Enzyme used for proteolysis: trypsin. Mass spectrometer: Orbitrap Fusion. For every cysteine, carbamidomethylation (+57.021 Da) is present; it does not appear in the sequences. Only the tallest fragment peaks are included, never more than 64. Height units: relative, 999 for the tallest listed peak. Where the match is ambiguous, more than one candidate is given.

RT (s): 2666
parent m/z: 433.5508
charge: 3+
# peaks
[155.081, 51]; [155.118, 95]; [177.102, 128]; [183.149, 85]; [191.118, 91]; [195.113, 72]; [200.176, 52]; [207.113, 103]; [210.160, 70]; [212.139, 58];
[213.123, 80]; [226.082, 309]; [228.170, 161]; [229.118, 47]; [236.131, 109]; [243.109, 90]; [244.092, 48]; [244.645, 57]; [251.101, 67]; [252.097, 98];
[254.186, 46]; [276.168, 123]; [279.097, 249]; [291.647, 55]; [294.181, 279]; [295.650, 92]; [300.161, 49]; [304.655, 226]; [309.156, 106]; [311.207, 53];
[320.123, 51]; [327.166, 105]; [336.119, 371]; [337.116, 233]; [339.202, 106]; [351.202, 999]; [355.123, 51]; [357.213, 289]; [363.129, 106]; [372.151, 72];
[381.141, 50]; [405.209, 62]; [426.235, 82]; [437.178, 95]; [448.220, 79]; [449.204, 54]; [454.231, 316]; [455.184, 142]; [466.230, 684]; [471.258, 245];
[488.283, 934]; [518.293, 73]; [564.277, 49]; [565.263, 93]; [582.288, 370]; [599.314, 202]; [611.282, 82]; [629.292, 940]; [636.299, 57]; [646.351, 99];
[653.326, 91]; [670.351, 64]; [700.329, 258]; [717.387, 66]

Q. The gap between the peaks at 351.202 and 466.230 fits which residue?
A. The match is aspartate (D): gap 115.028, residue mass 115.027.

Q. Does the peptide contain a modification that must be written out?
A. Nope.

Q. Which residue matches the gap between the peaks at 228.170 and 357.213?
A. Spacing 129.043 -> glutamate (E), residue mass 129.043.

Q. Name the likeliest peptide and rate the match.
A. KVENQAYDGFK - confident

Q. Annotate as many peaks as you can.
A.
* 200.176 = a2
* 210.160 = b2-18
* 226.082 = int EN-18
* 228.170 = b2
* 229.118 = int VE
* 236.131 = b4^2
* 243.109 = int NQ
* 244.092 = int EN
* 251.101 = int YD-28
* 279.097 = int YD
* 291.647 = b5-17^2
* 294.181 = y2
* 300.161 = b5^2
* 320.123 = int DGF
* 327.166 = b6-17^2
* 336.119 = int YDG
* 339.202 = b3-18
* 351.202 = y3
* 357.213 = b3
* 372.151 = int ENQ
* 448.220 = y4-18
* 449.204 = y4-17
* 454.231 = b4-17
* 466.230 = y4
* 471.258 = b4
* 582.288 = b5-17
* 599.314 = b5
* 611.282 = y5-18
* 629.292 = y5
* 653.326 = b6-17
* 670.351 = b6
* 700.329 = y6

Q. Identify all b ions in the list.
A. b2, b3, b4, b5 and b6.